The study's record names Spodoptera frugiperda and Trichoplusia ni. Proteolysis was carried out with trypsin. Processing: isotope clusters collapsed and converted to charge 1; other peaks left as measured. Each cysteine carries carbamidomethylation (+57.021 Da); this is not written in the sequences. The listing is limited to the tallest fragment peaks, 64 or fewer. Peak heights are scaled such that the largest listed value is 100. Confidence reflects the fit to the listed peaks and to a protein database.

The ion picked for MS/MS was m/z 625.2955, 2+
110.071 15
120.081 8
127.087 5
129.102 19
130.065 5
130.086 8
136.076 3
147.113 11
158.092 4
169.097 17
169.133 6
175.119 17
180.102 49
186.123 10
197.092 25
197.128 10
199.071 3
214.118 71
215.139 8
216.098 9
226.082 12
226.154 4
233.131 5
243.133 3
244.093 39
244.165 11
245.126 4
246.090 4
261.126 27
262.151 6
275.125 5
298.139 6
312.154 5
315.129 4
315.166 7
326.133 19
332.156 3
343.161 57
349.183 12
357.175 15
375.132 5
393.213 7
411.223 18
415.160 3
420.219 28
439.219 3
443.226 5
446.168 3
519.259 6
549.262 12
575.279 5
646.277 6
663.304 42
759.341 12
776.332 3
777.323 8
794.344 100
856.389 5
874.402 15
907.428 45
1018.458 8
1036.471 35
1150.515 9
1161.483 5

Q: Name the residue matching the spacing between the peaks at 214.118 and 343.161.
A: The residue mass of glutamate (E) is 129.043, which matches the gap of 129.043.

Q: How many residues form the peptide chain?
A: 11 residues long.

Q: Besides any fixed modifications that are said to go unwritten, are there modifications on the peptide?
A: No, nothing to report.

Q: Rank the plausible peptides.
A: VNEIMNEASSR
How sure: very strong, 99%

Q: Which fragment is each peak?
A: 175.119 is y1, 262.151 is y2, 349.183 is y3, 420.219 is y4, 549.262 is y5, 663.304 is y6, 332.156 is y6²⁺, 794.344 is y7, 907.428 is y8, 1036.471 is y9, 1150.515 is y10, 214.118 is b2, 343.161 is b3, 158.092 is y1-NH3, 245.126 is y2-NH3, 646.277 is y6-NH3, 776.332 is y7-H2O, 777.323 is y7-NH3, 1018.458 is y9-H2O, 197.092 is b2-NH3, 326.133 is b3-NH3, 439.219 is b4-NH3, 186.123 is a2, 315.166 is a3, 215.139 is internal-EI-CO, 216.098 is internal-NE-CO, 226.082 is internal-NE-H2O, 243.133 is internal-EI, 244.093 is internal-NE, 246.090 is internal-MN, 315.129 is internal-NEA, 357.175 is internal-NEI, 375.132 is internal-MNE, 446.168 is internal-MNEA

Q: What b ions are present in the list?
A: b2 and b3.

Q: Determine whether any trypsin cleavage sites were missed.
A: None.